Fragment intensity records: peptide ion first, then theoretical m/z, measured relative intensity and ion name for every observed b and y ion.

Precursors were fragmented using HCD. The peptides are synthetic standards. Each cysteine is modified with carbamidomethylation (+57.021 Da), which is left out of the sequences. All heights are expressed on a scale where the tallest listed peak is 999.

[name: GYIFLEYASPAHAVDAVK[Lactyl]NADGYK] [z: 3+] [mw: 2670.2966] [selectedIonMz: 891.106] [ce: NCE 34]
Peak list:
(147.113, 263) = y1
(221.092, 850) = b2
(310.176, 116) = y2
(334.176, 999) = b3
(367.198, 758) = y3
(481.245, 302) = b4
(482.225, 232) = y4
(553.262, 270) = y5
(594.329, 50) = b5
(667.305, 719) = y6
(730.362, 361) = y13++
(814.407, 541) = y15++
(857.923, 340) = y16++
(867.421, 550) = y7
(893.442, 231) = y17++
(966.489, 291) = y8
(974.974, 359) = y18++
(1037.526, 395) = y9
(1039.495, 465) = y19++
(1095.547, 121) = b20++
(1096.037, 322) = y20++
(1152.553, 512) = y10
(1169.571, 344) = y21++
(1226.113, 49) = y22++
(1251.622, 516) = y11
(1322.659, 666) = y12
(1459.718, 244) = y13
(1530.755, 121) = y14
(1627.807, 286) = y15
(1714.839, 143) = y16
(1785.877, 46) = y17

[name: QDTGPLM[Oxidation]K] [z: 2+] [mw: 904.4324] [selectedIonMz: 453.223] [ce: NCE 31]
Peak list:
(147.113, 943) = y1
(244.093, 183) = b2
(252.646, 180) = y4++
(281.157, 163) = y5++
(294.148, 678) = y2
(331.681, 150) = y6++
(345.140, 44) = b3
(389.194, 47) = y7++
(407.232, 115) = y3
(499.215, 26) = b5
(504.285, 586) = y4
(561.307, 999) = y5
(612.299, 7) = b6
(662.354, 879) = y6
(759.334, 33) = b7
(777.381, 198) = y7

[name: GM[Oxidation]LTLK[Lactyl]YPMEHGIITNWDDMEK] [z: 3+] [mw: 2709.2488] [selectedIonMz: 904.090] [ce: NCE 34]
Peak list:
(147.113, 822) = y1
(276.155, 613) = y2
(407.196, 909) = y3
(412.168, 239) = y6++
(522.223, 999) = y4
(637.250, 518) = y5
(729.838, 264) = y12++
(823.329, 424) = y6
(887.449, 112) = b15++
(937.372, 463) = y7
(989.937, 83) = y16++
(1038.420, 568) = y8
(1264.588, 97) = y10
(1458.668, 112) = y12

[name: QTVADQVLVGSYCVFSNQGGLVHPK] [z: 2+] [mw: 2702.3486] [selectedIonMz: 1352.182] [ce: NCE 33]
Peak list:
(147.113, 434) = y1
(230.114, 373) = b2
(244.166, 311) = y2
(329.182, 225) = b3
(381.224, 504) = y3
(643.305, 341) = b6
(650.398, 264) = y6
(707.420, 245) = y7
(1036.553, 310) = y10
(1183.622, 427) = y11
(1282.690, 287) = y12
(1442.721, 271) = y13
(1605.784, 354) = y14
(1692.816, 265) = y15
(1749.838, 999) = y16
(1848.906, 335) = y17
(1961.990, 296) = y18

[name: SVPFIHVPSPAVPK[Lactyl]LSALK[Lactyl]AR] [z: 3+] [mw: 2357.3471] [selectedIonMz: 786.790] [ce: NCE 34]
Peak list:
(175.119, 89) = y1
(187.108, 43) = b2
(246.156, 27) = y2
(359.216, 8) = y6++
(431.229, 10) = b4
(446.272, 51) = y3
(515.816, 20) = y8++
(544.313, 22) = b5
(559.356, 72) = y4
(564.343, 550) = y9++
(613.877, 15) = y10++
(630.393, 100) = y5
(681.372, 152) = b6
(717.425, 370) = y6
(780.440, 253) = b7
(830.509, 394) = y7
(964.525, 26) = b9
(1030.625, 154) = y8
(1127.678, 999) = y9
(1132.615, 118) = b11
(1226.747, 14) = y10
(1231.683, 104) = b12
(1578.921, 57) = y14

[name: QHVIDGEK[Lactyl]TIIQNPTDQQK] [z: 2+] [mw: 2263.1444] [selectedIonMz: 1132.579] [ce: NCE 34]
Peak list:
(266.125, 443) = b2
(365.193, 554) = b3
(518.257, 257) = y4
(716.357, 999) = y6
(830.400, 241) = y7
(1071.543, 261) = y9

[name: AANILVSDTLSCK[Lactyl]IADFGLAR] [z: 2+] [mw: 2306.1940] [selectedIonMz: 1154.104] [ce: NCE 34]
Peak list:
(143.081, 114) = b2
(175.119, 317) = y1
(246.156, 131) = y2
(257.124, 953) = b3
(359.240, 48) = y3
(370.208, 764) = b4
(416.262, 281) = y4
(483.293, 361) = b5
(563.330, 999) = y5
(582.361, 185) = b6
(669.393, 21) = b7
(678.357, 258) = y6
(749.394, 402) = y7
(779.911, 22) = b14++
(862.478, 213) = y8
(885.468, 31) = b9
(1062.594, 176) = y9

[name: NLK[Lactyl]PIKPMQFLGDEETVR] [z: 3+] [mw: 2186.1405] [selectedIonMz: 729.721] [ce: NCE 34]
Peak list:
(175.119, 229) = y1
(228.134, 165) = b2
(274.187, 25) = y2
(375.235, 80) = y3
(428.250, 511) = b3
(504.278, 69) = y4
(633.320, 277) = y5
(711.340, 30) = y12++
(748.347, 86) = y6
(775.388, 222) = y13++
(805.369, 749) = y7
(842.442, 92) = b14++
(880.456, 259) = y15++
(918.453, 361) = y8
(980.514, 136) = y16++
(1065.521, 335) = y9
(1193.580, 79) = y10
(1324.620, 84) = y11
(1421.673, 999) = y12
(1549.768, 29) = y13

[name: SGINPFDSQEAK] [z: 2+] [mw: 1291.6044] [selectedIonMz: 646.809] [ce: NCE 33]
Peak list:
(145.061, 28) = b2
(147.113, 65) = y1
(218.150, 76) = y2
(258.145, 195) = b3
(347.193, 35) = y3
(372.188, 81) = b4
(412.693, 7) = y7++
(461.219, 235) = y8++
(469.241, 9) = b5
(475.251, 36) = y4
(518.241, 31) = y9++
(562.283, 180) = y5
(616.309, 4) = b6
(677.310, 202) = y6
(824.378, 160) = y7
(921.431, 999) = y8
(1035.474, 222) = y9
(1148.558, 7) = y10

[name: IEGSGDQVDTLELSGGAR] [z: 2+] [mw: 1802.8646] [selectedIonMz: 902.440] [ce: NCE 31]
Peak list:
(175.119, 155) = y1
(243.134, 366) = b2
(246.156, 32) = y2
(300.155, 157) = b3
(303.178, 27) = y3
(360.199, 200) = y4
(387.187, 34) = b4
(444.209, 25) = b5
(447.231, 397) = y5
(559.236, 88) = b6
(559.296, 2) = y11++
(560.315, 375) = y6
(623.325, 15) = y12++
(680.839, 1) = y13++
(687.294, 74) = b7
(689.358, 397) = y7
(709.350, 1) = y14++
(752.866, 5) = y15++
(781.376, 63) = y16++
(786.363, 54) = b8
(802.442, 226) = y8
(845.898, 14) = y17++
(901.390, 19) = b9
(903.489, 401) = y9
(1002.437, 7) = b10
(1018.516, 999) = y10
(1115.521, 10) = b11
(1117.585, 495) = y11
(1244.564, 6) = b12
(1245.643, 199) = y12
(1360.670, 92) = y13
(1417.692, 135) = y14
(1444.680, 4) = b14
(1504.724, 43) = y15
(1561.745, 219) = y16
(1690.788, 13) = y17

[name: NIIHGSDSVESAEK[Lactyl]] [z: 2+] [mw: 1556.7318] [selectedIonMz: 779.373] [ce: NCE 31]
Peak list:
(110.071, 492) = immonium H
(228.134, 999) = b2
(341.218, 326) = b3
(348.177, 241) = y2
(369.182, 9) = b7++
(411.198, 38) = y7++
(412.698, 9) = b8++
(419.214, 124) = y3
(478.277, 256) = b4
(506.246, 210) = y4
(512.227, 5) = y9++
(526.754, 11) = b10++
(535.299, 39) = b5
(570.270, 38) = b11++
(609.268, 683) = y11++
(622.331, 41) = b6
(635.288, 78) = y5
(665.810, 410) = y12++
(722.352, 41) = y13++
(737.358, 59) = b7
(821.389, 187) = y7
(824.390, 85) = b8
(923.458, 46) = b9
(936.416, 52) = y8
(1023.448, 145) = y9
(1052.501, 169) = b10
(1080.469, 754) = y10
(1139.533, 96) = b11
(1210.570, 112) = b12
(1217.528, 702) = y11
(1330.612, 248) = y12
(1339.612, 12) = b13

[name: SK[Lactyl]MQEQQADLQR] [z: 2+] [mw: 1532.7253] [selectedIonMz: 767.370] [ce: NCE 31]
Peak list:
(175.119, 215) = y1
(288.155, 999) = b2
(303.178, 145) = y2
(365.696, 1) = y6++
(416.262, 272) = y3
(419.196, 297) = b3
(429.725, 7) = y7++
(502.229, 8) = b8++
(531.289, 191) = y4
(547.254, 49) = b4
(558.276, 23) = y9++
(602.326, 231) = y5
(623.796, 36) = y10++
(676.297, 72) = b5
(680.314, 2) = b11++
(723.854, 6) = y11++
(730.384, 250) = y6
(804.356, 16) = b6
(858.443, 290) = y7
(932.414, 17) = b7
(987.485, 422) = y8
(1003.451, 6) = b8
(1115.544, 344) = y9
(1118.478, 5) = b9
(1231.562, 11) = b10
(1246.584, 522) = y10
(1359.621, 1) = b11